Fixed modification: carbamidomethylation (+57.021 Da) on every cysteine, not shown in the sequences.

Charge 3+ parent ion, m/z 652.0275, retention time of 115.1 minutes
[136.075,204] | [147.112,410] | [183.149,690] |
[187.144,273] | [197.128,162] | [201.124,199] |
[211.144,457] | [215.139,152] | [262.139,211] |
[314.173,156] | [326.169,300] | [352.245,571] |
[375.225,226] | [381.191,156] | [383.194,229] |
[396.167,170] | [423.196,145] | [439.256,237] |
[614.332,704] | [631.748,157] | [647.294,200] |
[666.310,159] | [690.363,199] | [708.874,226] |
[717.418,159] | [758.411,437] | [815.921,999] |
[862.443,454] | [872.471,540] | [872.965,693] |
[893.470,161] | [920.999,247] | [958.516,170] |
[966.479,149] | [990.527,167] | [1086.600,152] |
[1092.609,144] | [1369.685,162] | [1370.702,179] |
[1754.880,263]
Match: LPLDVLGRVWDLSDIDK
Certainty: secure
Modified residues: none
Calculated monoisotopic mass: 1953.0571 Da
Precursor mass error: +1.8 ppm
Intensity explained: 58%
Protein match: Epidermal growth factor receptor substrate 15-like 1 (Eps15l1, Q60902)
Protein positions: 159-175
Marked peaks: 147.112 y1 | 183.149 a2 | 201.124 int. LS | 211.144 b2 | 262.139 y2 | 326.169 int. PLD | 375.225 y3 | 439.256 b4 | 614.332 y16(3+) | 690.363 y6 | 708.874 y12(2+) | 758.411 y13(2+) | 815.921 y14(2+) | 872.471 y15(2+) | 872.965 y15(2+) isotope | 920.999 y16(2+)

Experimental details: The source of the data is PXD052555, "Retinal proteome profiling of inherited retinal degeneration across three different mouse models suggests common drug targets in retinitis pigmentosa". Biological source: Mus musculus. Sample details: material: retina; genotype: Pde6b rd10 homozygous; health: retinitis pigmentosa model; time: postnatal day 38; setting: dark rearing to postnatal day 28, then cyclic light rearing for 9 days; sex: male. Proteolytic enzyme: trypsin. Spectra were acquired by HCD fragmentation; the instrument was Q Exactive.